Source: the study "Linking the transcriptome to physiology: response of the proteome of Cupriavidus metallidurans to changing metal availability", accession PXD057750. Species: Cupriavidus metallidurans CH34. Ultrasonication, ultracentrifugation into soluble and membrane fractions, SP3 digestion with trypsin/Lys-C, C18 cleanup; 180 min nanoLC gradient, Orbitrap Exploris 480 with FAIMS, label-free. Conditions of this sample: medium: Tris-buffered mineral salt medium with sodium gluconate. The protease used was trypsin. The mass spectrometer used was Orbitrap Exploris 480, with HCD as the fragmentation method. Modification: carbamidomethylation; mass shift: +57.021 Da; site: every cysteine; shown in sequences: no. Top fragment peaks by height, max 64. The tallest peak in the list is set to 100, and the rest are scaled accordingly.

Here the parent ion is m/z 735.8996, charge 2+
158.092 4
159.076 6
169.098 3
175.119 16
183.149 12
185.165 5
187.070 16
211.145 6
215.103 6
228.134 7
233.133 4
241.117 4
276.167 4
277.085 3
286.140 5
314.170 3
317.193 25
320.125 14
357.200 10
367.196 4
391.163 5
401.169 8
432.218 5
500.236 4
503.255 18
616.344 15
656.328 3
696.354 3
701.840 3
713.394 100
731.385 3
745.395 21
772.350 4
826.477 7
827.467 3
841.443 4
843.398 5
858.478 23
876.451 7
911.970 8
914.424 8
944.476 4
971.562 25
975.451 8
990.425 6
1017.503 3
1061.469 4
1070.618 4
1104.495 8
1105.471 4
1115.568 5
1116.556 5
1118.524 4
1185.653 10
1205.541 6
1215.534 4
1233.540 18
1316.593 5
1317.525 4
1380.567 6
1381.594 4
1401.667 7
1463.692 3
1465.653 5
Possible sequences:
* GEVDVLINNAGITR (99%)
Mods: none; Molecular formula: C62H107N19O22; Monoisotopic mass: 1469.7838 Da; Intensity explained: 25%; Bond coverage: 8 of 13; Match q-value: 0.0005; Source protein: Acetoacetyl-CoA reductase (phaB, Q1LNN5); Protein's organism: Cupriavidus metallidurans; Order taken from the database: G1-E2, N8-I12
Annotated peaks: y1-NH3 = 158.092, a2 = 159.076, y1 = 175.119, b2 = 187.070, y2 = 276.167, b3 = 286.140, int VDV = 314.170, b4 = 401.169, b5 = 500.236, y7 = 745.395, y8 = 858.478, y9 = 971.562, y11 = 1185.653